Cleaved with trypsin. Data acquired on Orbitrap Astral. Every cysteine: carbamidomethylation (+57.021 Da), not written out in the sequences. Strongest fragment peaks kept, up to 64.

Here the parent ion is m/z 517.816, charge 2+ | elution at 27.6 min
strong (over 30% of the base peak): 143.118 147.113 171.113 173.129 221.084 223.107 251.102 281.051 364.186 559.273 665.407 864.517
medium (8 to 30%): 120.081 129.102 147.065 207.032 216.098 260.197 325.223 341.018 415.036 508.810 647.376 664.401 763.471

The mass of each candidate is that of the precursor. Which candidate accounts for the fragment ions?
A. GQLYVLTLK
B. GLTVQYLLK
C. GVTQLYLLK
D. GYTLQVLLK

B, that is, GLTVQYLLK. Matches (b and y ions) = 2 for A, 6 for B, 3 for C and 2 for D.

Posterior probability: 99%
Assigned peaks: y1 147.113, y2 260.197, y5 664.401, y6 763.471, y7 864.517, b2 171.113, y1-H2O 129.102, y5-NH3 647.376, a2 143.118, precursor-H2O++ 508.810